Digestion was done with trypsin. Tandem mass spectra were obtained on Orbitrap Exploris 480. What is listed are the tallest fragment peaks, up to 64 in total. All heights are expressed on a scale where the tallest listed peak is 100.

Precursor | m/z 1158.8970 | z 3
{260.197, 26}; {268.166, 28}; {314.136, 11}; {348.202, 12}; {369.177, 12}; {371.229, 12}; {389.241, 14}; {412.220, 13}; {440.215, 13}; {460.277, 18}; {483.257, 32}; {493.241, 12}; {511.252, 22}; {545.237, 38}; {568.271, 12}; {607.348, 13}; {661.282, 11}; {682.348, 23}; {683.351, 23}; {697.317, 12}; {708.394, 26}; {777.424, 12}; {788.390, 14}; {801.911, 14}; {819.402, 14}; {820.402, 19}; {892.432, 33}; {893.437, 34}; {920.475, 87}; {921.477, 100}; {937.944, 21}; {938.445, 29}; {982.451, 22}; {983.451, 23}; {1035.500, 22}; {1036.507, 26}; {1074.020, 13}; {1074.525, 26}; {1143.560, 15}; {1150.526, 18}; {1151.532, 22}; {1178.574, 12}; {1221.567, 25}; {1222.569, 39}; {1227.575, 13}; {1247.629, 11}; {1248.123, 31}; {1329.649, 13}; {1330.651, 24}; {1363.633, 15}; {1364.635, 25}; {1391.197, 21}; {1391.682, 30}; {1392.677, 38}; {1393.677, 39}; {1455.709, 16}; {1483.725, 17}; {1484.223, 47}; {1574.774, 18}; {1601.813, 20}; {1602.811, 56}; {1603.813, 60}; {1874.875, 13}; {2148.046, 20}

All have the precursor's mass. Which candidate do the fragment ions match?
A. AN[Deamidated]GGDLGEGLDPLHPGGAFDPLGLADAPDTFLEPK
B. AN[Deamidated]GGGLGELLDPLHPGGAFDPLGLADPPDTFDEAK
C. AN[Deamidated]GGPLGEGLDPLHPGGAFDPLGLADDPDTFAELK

C fits best. Matched b and y ions: 0 for A, 0 for B and 17 for C.

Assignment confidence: strong
Assigned peaks: y2 at 260.197, internal GPL at 268.166, internal PDT at 314.136, internal PLH at 348.202, y3-18 at 371.229, y3 at 389.241, y4 at 460.277, a6 at 483.257, b6-18 at 493.241, b6 at 511.252, internal PGGAFD at 545.237, b7 at 568.271, y5 at 607.348, internal PDTFAE at 661.282, b8 at 697.317, y6 at 708.394, y8 at 920.475, y8 M+1 at 921.477, b11 at 982.451, b11 M+1 at 983.451, y9 at 1035.500, y9 M+1 at 1036.507, y10 at 1150.526, y10 M+1 at 1151.532, y11 at 1221.567, b14 at 1329.649, y13 at 1391.682, y13 M+1 at 1392.677, y13 M+2 at 1393.677, b16 at 1483.725, y15 at 1601.813